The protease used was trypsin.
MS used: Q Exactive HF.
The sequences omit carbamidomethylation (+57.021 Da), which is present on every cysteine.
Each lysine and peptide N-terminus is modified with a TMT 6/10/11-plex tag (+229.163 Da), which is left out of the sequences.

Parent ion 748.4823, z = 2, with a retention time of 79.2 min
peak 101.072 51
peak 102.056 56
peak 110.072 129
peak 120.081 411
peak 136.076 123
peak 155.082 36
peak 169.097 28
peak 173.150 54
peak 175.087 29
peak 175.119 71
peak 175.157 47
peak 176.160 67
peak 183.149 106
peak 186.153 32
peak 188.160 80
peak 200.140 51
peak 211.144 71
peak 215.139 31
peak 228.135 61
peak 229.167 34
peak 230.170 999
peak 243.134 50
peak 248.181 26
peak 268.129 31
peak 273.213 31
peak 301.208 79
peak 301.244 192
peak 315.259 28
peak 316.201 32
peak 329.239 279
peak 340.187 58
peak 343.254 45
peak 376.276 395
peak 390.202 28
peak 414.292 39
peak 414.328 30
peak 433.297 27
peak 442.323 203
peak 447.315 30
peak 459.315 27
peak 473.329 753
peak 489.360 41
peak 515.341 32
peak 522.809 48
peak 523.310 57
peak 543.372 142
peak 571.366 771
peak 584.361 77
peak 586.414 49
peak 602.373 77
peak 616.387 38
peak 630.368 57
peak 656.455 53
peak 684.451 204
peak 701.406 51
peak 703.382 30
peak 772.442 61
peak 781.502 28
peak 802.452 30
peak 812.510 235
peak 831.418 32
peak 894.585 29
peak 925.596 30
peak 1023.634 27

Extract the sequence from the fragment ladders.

The uncharged mass of the precursor at m/z 748.4823 (2+) is 1494.950 Da.

y ions in order from the C-terminus, measured from water plus a proton (19.018):
y1 376.276: +357.258 = K(+229.16)
y2 473.329: +97.053 = P
y3 602.373: +129.044 = E
y5 812.510: +210.137 = a gap consistent with L/I + P
y6 925.596: +113.086 = L/I
Whole peptide (MH+) minus the last y ion: 570.36 = an open gap

b series (read from the N-terminus; start 1.007, a proton):
b1 329.239: +328.232 = V with the terminal +229.16
b2 442.323: +113.084 = L/I
b3 571.366: +129.043 = E
b4 684.451: +113.085 = L/I
b5 781.502: +97.051 = P
b6 894.585: +113.083 = L/I
b7 1023.634: +129.049 = E
Difference between MH+ less water and the last b ion: 454.31 = a gap consistent with K(+229.16) + P

Spectrum assigned to VLEIPLEPK (calc. 1494.943 Da). The masses do not tell L from I, so that choice is not read from the ladders.

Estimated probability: 99%
Fragment annotation:
376.276  y1
473.329  y2
602.373  y3
812.510  y5
925.596  y6
584.361  y8^2+
329.239  b1
442.323  b2
571.366  b3
684.451  b4
781.502  b5
894.585  b6
1023.634  b7
301.244  a1
414.328  a2
543.372  a3
656.455  a4
183.149  IP-28 internal
211.144  IP internal
215.139  LE-28 internal
243.134  LE internal
340.187  EIP internal
102.056  imm. E
230.170  tag ion